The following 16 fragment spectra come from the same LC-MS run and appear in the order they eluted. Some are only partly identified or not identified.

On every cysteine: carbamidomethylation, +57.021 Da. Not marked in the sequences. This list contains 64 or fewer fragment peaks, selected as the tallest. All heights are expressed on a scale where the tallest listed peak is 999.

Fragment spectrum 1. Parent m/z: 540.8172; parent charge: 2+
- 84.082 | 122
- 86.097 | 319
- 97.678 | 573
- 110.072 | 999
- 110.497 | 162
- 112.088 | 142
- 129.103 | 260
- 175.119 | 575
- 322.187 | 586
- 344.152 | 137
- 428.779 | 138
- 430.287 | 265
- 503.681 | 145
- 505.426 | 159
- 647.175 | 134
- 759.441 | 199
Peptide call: IAHLTDVRR, 90%
Modified residues: none
Monoisotopic mass: 1079.6200 Da
Bond coverage: 3 of 8
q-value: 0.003
Protein's organism: Leishmania tarentolae
Ion assignments: imm. H (110.072) | b3 (322.187) | y1 (175.119) | imm. L/I (86.097) | y3 (430.287) | y6 (759.441) | imm. R-NH3 (112.088)

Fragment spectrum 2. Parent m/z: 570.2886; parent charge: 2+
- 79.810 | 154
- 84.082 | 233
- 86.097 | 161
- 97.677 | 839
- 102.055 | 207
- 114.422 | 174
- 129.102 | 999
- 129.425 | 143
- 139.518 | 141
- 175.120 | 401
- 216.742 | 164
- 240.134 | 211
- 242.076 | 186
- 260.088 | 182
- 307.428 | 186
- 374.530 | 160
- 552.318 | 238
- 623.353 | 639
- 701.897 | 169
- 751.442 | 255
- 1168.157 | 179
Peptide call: DGSEKAYTIR, 99%
Modified residues: none
Monoisotopic mass: 1138.5619 Da
Bond coverage: 5 of 9
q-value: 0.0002
Protein's organism: Leishmania tarentolae
Ion assignments: y5 (623.353) | y1 (175.120) | y6 (751.442) | y4 (552.318) | imm. K-NH3 (84.082) | imm. E (102.055) | b3-H2O (242.076) | b3 (260.088) | imm. L/I (86.097)

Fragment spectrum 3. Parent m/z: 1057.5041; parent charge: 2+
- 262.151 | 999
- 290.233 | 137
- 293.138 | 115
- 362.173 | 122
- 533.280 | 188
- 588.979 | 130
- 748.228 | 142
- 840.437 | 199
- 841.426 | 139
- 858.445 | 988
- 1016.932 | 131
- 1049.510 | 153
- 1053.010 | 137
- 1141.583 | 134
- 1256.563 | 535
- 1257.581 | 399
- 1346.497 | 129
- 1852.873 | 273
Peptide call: SSSPPPTTEEKDPLDRDSR, 60%
Ion assignments: y2 (262.151) | y7 (858.445) | b12 (1256.563) | b17 (1852.873) | y7-H2O (840.437) | y4 (533.280) | y7-NH3 (841.426)

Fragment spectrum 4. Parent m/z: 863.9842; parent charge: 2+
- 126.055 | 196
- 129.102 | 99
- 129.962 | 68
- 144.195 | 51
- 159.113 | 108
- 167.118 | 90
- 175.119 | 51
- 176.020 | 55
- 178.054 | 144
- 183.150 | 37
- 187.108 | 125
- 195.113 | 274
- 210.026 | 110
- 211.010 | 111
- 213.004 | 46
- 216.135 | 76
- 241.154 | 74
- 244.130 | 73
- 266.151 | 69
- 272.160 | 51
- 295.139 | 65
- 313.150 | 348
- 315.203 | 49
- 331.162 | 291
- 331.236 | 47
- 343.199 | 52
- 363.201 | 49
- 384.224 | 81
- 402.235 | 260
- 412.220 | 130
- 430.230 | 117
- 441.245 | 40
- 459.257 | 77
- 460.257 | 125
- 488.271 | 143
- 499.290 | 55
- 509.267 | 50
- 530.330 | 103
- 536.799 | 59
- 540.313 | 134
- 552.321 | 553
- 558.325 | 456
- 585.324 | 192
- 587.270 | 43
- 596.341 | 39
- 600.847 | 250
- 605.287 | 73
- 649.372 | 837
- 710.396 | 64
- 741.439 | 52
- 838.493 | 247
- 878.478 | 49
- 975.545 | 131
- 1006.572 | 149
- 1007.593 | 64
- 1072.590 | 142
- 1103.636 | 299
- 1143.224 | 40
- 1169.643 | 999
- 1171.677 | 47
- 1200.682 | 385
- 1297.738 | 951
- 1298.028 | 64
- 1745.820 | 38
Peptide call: unassigned

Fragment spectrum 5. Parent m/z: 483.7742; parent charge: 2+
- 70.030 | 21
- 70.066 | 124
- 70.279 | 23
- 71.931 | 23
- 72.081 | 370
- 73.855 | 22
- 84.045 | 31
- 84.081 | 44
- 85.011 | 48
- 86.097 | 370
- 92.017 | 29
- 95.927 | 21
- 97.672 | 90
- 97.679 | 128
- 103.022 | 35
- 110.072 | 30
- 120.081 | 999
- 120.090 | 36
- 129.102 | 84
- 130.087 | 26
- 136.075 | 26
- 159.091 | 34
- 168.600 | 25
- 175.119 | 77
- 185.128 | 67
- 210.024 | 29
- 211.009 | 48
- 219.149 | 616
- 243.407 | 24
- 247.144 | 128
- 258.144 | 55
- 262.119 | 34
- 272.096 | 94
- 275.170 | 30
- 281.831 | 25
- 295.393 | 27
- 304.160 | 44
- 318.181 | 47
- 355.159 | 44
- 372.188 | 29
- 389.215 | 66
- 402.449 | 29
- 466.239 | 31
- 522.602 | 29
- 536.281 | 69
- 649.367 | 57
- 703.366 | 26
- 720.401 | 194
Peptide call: FVALFNQK, 99%
Modified residues: none
Monoisotopic mass: 965.5335 Da
Bond coverage: 5 of 7
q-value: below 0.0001
Ion assignments: imm. F (120.081) | a2 (219.149) | imm. L/I (86.097) | imm. V (72.081) | y6 (720.401) | b2 (247.144) | y1-H2O (129.102) | y4 (536.281) | internal AL (185.128) | y3 (389.215) | y5 (649.367) | y2-NH3 (258.144) | b3 (318.181) | imm. K-NH3 (84.081) | internal FN (262.119) | imm. Q-NH3 (84.045) | y2 (275.170) | y3-NH3 (372.188) | y1-NH3 (130.087)

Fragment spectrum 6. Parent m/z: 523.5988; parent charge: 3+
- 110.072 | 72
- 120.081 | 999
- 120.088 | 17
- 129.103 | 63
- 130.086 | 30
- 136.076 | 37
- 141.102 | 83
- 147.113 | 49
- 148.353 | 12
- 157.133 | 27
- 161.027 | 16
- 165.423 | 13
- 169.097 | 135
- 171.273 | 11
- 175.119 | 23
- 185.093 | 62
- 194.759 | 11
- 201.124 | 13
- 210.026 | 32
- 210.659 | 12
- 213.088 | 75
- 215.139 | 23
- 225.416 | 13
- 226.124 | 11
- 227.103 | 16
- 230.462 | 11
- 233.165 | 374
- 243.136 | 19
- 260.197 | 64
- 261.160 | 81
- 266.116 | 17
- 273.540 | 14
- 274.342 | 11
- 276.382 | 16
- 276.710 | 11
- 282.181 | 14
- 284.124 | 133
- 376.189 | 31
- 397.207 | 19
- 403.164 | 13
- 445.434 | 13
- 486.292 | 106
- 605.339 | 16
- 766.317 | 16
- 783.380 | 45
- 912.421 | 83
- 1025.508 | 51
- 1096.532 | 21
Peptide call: FLDPAIECHPELK, 99%
Modified residues: only the fixed ones
Monoisotopic mass: 1567.7705 Da
Bond coverage: 8 of 12
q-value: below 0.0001
Protein's organism: Leishmania tarentolae
Ion assignments: imm. F (120.081) | a2 (233.165) | internal PA (169.097) | internal DPA (284.124) | y4 (486.292) | internal PA-CO (141.102) | y7 (912.421) | b2 (261.160) | internal DP (213.088) | imm. H (110.072) | y2 (260.197) | y1-H2O (129.103) | internal DP-CO (185.093) | y8 (1025.508) | y1 (147.113) | y6 (783.380) | b3 (376.189) | y1-NH3 (130.086) | internal IE-CO (215.139) | internal LDPA (397.207) | internal IE (243.136) | y5-H2O (605.339) | internal PE (227.103) | internal PAI (282.181) | internal IEC (403.164)

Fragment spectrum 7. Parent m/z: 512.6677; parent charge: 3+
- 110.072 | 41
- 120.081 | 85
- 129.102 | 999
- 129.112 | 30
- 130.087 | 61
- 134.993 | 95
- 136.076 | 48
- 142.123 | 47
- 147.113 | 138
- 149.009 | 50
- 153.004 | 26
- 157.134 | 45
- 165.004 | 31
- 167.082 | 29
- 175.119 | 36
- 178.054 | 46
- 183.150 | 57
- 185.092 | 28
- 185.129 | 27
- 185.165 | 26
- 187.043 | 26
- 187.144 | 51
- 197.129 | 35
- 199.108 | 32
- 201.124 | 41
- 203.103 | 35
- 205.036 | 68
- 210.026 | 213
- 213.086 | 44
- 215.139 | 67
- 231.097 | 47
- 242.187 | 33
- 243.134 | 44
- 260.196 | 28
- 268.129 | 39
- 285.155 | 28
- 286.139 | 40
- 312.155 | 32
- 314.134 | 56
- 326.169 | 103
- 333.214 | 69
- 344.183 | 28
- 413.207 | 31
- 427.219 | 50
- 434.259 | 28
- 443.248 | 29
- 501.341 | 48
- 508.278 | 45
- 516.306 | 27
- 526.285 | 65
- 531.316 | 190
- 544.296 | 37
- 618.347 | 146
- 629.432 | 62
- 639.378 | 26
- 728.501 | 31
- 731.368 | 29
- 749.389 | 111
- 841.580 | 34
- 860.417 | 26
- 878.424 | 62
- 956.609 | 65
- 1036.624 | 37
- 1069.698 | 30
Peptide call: IKGAPLDLVKLQIK, 90%
Modified residues: none
Monoisotopic mass: 1534.9810 Da
Bond coverage: 9 of 13
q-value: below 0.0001
Protein's organism: Leishmania tarentolae
Ion assignments: y1-H2O (129.102) | y1 (147.113) | y8 (956.609) | y5 (629.432) | y1-NH3 (130.087) | y4 (501.341) | y7 (841.580) | b2 (242.187) | y6 (728.501) | y9 (1069.698) | y2 (260.196)
Probable co-eluting peptide: LTETVLEMSPTSVK (3+), giving b2 (215.139) | y3 (333.214) | b3 (344.183) | y4 (434.259) | y5 (531.316) | b5 (544.296) | y6 (618.347) | y7 (749.389) | y8 (878.424)

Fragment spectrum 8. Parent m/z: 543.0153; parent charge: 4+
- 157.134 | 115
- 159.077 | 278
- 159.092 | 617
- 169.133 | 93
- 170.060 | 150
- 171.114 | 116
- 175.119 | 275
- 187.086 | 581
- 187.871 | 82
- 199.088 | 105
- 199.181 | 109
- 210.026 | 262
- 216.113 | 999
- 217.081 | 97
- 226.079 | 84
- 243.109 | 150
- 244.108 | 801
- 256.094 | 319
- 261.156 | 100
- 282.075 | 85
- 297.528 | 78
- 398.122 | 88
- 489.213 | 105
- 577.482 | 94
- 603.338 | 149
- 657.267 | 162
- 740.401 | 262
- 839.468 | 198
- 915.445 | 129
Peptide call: GWGTDSALNQGGWVHRWNK, 90%
Modified residues: none
Monoisotopic mass: 2168.0300 Da
Bond coverage: 5 of 18
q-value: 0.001
Protein's organism: Leishmania tarentolae
Ion assignments: a2 (216.113) | b2 (244.108) | imm. W (159.092) | internal GT (159.077) | y5 (740.401) | y6 (839.468) | b7-H2O (657.267) | internal NQ (243.109) | y4 (603.338) | y2 (261.156) | internal TD (217.081)

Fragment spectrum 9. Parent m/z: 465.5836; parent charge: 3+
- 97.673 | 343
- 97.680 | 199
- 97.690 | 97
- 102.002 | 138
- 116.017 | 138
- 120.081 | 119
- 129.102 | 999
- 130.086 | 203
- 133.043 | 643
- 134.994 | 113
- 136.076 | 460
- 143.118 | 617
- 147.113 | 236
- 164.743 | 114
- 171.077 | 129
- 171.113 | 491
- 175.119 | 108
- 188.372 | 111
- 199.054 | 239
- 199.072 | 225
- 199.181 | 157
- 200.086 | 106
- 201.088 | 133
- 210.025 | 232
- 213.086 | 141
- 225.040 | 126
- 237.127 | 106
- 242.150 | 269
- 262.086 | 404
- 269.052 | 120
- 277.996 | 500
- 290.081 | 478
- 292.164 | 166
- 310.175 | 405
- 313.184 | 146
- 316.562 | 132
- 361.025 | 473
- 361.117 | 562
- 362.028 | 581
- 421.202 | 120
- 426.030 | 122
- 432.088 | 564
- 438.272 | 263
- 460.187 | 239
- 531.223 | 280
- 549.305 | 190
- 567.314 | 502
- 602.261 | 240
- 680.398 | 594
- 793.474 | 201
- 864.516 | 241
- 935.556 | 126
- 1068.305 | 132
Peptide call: CEAVAALLEKYK, 99%
Modified residues: only the fixed ones
Monoisotopic mass: 1393.7275 Da
Bond coverage: 10 of 11
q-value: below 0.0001
Protein's organism: Leishmania tarentolae
Ion assignments: y1-H2O (129.102) | a1 (133.043) | internal AV-CO (143.118) | y5 (680.398) | b3 (361.117) | y4 (567.314) | internal AV (171.113) | b2 (290.081) | imm. Y (136.076) | y2 (310.175) | a2 (262.086) | b5 (531.223) | internal AVA (242.150) | y3 (438.272) | y7 (864.516) | b6 (602.261) | b4 (460.187) | y1 (147.113) | y1-NH3 (130.086) | y4-H2O (549.305) | y2-H2O (292.164) | internal AVAA (313.184) | internal EA (201.088) | y8 (935.556)

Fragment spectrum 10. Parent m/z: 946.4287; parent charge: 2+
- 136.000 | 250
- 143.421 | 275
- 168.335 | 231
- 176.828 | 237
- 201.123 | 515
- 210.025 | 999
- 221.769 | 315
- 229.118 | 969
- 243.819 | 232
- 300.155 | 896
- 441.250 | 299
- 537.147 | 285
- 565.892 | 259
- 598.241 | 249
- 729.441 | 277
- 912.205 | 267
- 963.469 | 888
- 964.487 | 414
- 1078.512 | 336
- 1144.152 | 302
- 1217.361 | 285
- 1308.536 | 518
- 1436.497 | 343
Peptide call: DIAAGGVDDDPCAEAFLR, 90%
Modified residues: only the fixed ones
Monoisotopic mass: 1890.8418 Da
Bond coverage: 4 of 17
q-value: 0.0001
Protein's organism: Leishmania tarentolae
Ion assignments: b2 (229.118) | b3 (300.155) | y8 (963.469) | y11 (1308.536) | a2 (201.123)

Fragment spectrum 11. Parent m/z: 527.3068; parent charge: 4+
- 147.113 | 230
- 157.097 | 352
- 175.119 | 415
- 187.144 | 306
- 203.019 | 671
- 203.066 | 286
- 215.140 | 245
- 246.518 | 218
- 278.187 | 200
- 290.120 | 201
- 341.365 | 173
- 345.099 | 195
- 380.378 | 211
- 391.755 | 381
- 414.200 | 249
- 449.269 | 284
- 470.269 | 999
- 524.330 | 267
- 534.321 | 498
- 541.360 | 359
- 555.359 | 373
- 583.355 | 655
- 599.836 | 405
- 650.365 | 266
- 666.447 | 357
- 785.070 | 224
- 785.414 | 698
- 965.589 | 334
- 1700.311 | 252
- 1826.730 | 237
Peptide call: ARELLSDAATLEAVHRLLK, 90%
Modified residues: none
Monoisotopic mass: 2105.1957 Da
Bond coverage: 7 of 18
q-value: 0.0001
Protein's organism: Leishmania tarentolae
Ion assignments: b4 (470.269) | b7 (785.414) | b5 (583.355) | a5 (555.359) | y5 (666.447) | y8 (965.589) | y3(2+) (187.144) | y1 (147.113)

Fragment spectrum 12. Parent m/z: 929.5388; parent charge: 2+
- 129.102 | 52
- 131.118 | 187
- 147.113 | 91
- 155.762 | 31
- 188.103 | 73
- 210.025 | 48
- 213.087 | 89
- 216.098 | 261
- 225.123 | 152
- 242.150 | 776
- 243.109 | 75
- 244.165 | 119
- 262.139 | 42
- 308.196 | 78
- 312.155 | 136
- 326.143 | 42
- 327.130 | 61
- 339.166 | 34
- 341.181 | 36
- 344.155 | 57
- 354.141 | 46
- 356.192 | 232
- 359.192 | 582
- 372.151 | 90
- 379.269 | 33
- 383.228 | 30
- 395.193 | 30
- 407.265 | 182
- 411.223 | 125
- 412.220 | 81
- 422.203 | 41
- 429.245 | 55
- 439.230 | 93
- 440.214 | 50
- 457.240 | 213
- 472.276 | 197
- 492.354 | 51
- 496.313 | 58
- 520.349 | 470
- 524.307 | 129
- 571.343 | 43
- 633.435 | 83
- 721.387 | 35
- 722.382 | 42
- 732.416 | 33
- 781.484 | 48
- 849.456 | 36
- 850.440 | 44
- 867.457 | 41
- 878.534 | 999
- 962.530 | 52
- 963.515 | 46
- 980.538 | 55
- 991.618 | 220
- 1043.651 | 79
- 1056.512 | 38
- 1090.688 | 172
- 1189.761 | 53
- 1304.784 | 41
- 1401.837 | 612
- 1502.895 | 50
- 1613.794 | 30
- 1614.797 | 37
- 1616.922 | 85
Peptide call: LQNTPDVVLPPLVIPDK, 99%
Modified residues: none
Monoisotopic mass: 1857.0612 Da
Bond coverage: 14 of 16
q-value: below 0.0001
Protein's organism: Leishmania tarentolae
Ion assignments: y8 (878.534) | b2 (242.150) | y13 (1401.837) | y3 (359.192) | internal PPLVI (520.349) | internal NT (216.098) | b3 (356.192) | y9 (991.618) | b4 (457.240) | y4 (472.276) | internal VLPP (407.265) | y10 (1090.688) | b2-NH3 (225.123) | internal PDV (312.155) | internal PDVVL (524.307) | internal PDVV (411.223) | b4-H2O (439.230) | y1 (147.113) | internal PD (213.087) | y15 (1616.922) | internal LPP (308.196) | internal QN (243.109) | internal NT-CO (188.103) | y9(2+) (496.313) | internal QNT (344.155) | a4 (429.245) | b9 (980.538) | y11 (1189.761) | y1-H2O (129.102) | b9-H2O (962.530) | b4-NH3 (440.214) | y14 (1502.895) | y7 (781.484) | b9-NH3 (963.515) | y5 (571.343) | y2 (262.139) | internal QNT-H2O (326.143) | b8 (867.457) | y12 (1304.784) | y3-H2O (341.181) | b3-NH3 (339.166)

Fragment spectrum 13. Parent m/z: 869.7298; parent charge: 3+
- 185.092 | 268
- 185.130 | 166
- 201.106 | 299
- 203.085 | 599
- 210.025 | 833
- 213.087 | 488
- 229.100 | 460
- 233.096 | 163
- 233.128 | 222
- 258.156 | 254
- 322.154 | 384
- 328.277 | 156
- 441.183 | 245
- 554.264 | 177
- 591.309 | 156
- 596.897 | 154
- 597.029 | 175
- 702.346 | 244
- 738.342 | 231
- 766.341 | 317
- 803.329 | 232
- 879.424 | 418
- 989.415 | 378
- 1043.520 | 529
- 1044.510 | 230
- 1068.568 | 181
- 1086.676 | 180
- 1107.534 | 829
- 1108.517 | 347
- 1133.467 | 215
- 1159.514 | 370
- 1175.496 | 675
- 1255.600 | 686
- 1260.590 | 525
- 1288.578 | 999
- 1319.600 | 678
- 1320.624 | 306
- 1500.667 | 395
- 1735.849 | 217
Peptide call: AMAEERDWWLPDPMLEVTDM(+15.99)R, 90%
Modified residues: oxidation on M20
Monoisotopic mass: 2606.1604 Da
Bond coverage: 9 of 20
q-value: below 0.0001
Protein's organism: Leishmania tarentolae
Ion assignments: b10 (1288.578) | y11-CH4SO (1255.600) | y11 (1319.600) | b9 (1175.496) | b2 (203.085) | y9-CH4SO (1043.520) | a10 (1260.590) | internal PD (213.087) | internal PM (229.100) | y7 (879.424) | b12 (1500.667) | y2 (322.154) | b8 (989.415) | y6 (766.341) | internal PM-CO (201.106) | internal PD-CO (185.092) | y2-CH4SO (258.156) | internal PDPM (441.183) | y6-CH4SO (702.346) | b7 (803.329) | y9(2+) (554.264)

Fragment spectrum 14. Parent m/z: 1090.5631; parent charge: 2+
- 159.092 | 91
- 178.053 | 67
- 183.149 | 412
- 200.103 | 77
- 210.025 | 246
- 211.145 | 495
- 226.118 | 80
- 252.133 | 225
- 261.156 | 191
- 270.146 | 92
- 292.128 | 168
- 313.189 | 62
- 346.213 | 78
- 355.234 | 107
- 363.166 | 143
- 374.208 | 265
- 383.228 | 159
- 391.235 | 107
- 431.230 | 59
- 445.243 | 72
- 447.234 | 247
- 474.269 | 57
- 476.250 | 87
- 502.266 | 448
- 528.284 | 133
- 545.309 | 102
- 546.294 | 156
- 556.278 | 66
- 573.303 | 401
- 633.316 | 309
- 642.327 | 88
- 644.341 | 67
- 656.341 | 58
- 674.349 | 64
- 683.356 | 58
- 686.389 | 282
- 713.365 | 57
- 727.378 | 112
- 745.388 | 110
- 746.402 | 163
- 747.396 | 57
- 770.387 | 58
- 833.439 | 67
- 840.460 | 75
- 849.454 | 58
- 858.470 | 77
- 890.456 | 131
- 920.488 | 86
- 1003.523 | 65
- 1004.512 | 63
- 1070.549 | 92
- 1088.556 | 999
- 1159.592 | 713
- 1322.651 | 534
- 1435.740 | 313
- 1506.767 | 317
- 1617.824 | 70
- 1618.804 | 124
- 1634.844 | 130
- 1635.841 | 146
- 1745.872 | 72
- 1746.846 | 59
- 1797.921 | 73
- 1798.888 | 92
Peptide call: ATPLYQALYAPTGSLWWNK, 99%
Modified residues: none
Monoisotopic mass: 2179.1102 Da
Bond coverage: 15 of 18
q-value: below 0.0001
Protein's organism: Leishmania tarentolae
Ion assignments: y9 (1088.556) | y10 (1159.592) | y11 (1322.651) | internal PL (211.145) | internal PLYQ (502.266) | internal PL-CO (183.149) | internal PLYQA (573.303) | y13 (1506.767) | y12 (1435.740) | y4 (633.316) | internal PLYQAL (686.389) | internal PLY (374.208) | y3 (447.234) | b3-H2O (252.133) | y2 (261.156) | internal YQ (292.128) | y5 (746.402) | b4 (383.228) | b5 (546.294) | y14 iso1 (1635.841) | internal YQA (363.166) | b5-H2O (528.284) | y7 (890.456) | y14 (1634.844) | b7-H2O (727.378) | b7 (745.388) | a4 (355.234) | y9-H2O (1070.549) | b3 (270.146) | imm. W (159.092) | internal PTGSLW (642.327) | internal LYQA (476.250) | internal QA (200.103) | b8 (858.470) | b8-H2O (840.460) | y15 (1797.921) | internal LYAP (445.243) | y14-NH3 (1617.824) | y6 (833.439) | b9-H2O (1003.523) | b6 (674.349) | y17(2+) (1004.512) | internal QAL (313.189) | b6-H2O (656.341)

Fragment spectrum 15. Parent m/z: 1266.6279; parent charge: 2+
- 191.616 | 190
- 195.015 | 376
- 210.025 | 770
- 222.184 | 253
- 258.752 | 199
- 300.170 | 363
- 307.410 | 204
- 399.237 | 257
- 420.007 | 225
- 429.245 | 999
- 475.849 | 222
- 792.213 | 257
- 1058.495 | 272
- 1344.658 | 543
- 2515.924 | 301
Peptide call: WLVQGPCSFIPSDLMCVIPNAK, 60%
Ion assignments: y4 (429.245) | y12 (1344.658) | b2 (300.170) | b9-NH3 (1058.495) | b3 (399.237)

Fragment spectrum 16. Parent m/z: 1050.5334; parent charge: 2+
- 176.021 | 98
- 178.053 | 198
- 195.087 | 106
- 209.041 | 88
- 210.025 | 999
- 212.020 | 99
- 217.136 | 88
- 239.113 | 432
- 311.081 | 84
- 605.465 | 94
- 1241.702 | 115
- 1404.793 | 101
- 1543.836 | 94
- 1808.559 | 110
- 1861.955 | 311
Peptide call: HTPGMGDYIIDVLGQLSQR, 60%
Ion assignments: b2 (239.113) | y17 (1861.955) | y11 (1241.702) | y12 (1404.793)

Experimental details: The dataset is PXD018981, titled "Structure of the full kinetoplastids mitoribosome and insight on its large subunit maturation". Species listed for the study: Leishmania tarentolae and Trypanosoma cruzi cruzi. Protein digestion was performed with trypsin. Instrument = Q Exactive; fragmentation = HCD.